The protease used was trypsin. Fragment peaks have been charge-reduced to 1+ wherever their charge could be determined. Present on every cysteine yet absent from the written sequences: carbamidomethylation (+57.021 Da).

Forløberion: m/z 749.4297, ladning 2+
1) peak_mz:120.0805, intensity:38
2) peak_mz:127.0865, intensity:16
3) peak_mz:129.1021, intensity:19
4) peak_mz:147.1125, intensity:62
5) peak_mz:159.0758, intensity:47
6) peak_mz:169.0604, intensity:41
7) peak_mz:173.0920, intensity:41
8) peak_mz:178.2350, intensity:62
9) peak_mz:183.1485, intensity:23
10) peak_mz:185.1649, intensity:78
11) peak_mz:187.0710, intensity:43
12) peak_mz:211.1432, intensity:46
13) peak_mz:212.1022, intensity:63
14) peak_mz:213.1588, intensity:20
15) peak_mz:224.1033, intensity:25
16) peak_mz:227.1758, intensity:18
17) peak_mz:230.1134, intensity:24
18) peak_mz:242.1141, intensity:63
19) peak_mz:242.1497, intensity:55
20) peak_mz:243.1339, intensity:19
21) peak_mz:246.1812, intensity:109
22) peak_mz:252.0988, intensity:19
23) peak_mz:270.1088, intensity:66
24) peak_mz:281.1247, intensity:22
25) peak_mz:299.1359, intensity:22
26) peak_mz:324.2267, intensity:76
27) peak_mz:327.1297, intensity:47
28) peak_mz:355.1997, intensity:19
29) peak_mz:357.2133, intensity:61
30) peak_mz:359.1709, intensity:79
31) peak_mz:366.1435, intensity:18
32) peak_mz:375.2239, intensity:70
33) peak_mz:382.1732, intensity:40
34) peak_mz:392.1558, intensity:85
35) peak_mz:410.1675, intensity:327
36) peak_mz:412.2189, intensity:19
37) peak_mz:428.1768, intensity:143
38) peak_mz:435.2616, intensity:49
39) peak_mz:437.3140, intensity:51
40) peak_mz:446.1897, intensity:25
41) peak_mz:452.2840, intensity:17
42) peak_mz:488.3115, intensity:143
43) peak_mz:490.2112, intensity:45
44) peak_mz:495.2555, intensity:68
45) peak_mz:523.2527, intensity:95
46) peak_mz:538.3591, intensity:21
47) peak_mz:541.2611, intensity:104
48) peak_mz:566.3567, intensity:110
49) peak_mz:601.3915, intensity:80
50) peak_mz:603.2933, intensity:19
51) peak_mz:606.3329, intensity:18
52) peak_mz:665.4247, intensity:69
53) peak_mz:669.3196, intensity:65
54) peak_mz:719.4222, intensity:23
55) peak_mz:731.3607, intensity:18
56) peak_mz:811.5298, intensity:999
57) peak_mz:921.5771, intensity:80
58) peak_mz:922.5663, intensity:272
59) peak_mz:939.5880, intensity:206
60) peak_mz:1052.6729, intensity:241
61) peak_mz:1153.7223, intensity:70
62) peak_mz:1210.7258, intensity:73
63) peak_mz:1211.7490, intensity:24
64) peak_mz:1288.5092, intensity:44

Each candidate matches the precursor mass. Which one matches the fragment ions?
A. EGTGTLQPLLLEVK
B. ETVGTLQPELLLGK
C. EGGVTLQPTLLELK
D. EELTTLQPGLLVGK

Best fit: A
Match counts for b and y ions: 11 for A, 1 for B, 2 for C and 1 for D.

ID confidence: near certain
Assigned peaks:
* 147.1125 = y1
* 246.1812 = y2
* 375.2239 = y3
* 488.3115 = y4
* 601.3915 = y5
* 811.5298 = y7
* 939.5880 = y8
* 1052.6729 = y9
* 1153.7223 = y10
* 187.0710 = b2
* 446.1897 = b5
* 129.1021 = y1-H2O
* 357.2133 = y3-H2O
* 921.5771 = y8-H2O
* 922.5663 = y8-NH3
* 169.0604 = b2-H2O
* 270.1088 = b3-H2O
* 327.1297 = b4-H2O
* 428.1768 = b5-H2O
* 541.2611 = b6-H2O
* 669.3196 = b7-H2O
* 159.0758 = a2
* 183.1485 = int(PL-CO)
* 211.1432 = int(PL)
* 227.1758 = int(LL)
* 242.1497 = int(LQ)
* 243.1339 = int(LE)
* 324.2267 = int(PLL)
* 437.3140 = int(PLLL)
* 452.2840 = int(LQPL)
* 566.3567 = int(PLLLE)
* 665.4247 = int(PLLLEV)